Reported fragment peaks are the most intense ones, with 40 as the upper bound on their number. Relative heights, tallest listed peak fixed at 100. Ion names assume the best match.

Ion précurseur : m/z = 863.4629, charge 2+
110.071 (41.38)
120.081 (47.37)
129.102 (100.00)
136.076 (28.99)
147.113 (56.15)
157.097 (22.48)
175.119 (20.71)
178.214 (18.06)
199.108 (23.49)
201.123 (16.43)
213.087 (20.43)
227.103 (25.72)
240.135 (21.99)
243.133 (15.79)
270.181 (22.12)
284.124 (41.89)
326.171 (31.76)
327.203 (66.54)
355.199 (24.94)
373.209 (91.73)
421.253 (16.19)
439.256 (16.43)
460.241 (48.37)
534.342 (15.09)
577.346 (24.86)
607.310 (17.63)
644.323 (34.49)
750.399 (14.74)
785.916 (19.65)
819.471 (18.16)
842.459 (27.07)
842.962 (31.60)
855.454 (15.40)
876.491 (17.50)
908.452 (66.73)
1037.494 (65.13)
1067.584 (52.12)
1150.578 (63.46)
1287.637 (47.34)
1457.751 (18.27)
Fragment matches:
* 147.113 = y(1) +K
* 373.209 = y(3) +PE
* 460.241 = y(4) +S
* 607.310 = y(5) +F
* 908.452 = y(8) +GPF
* 1037.494 = y(9) +E
* 1150.578 = y(10) +L
* 1287.637 = y(11) +H
* 644.323 = y(11)++
* 1457.751 = y(13) +GL
* 785.916 = y(14)++ +L
* 129.102 = y(1)-H2O
* 355.199 = y(3)-H2O
* 199.108 = internal PE-CO
* 227.103 = internal PE
* 243.133 = internal LE
* 284.124 = internal EGP
* 421.253 = internal LGLH
* 110.071 = imm. H
* 120.081 = imm. F
Sequence: [Acetyl]-ILGLHLEGPFFSPEK
Confidence: 0.99
Modifications: acetylation on the N-terminus
Chemical formula: C83H124N18O22
Calculated mass: 1724.9138 Da
Matched intensity: 63%
Backbone bonds with an ion: 10 of 14
Measured neutral mass: 1724.911 Da

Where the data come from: Sample organism: Borreliella burgdorferi. The sample: run type: fraction series; strain: B31-5A4; extract: total proteome, high pH reversed-phase fractionation; fraction: fraction 9.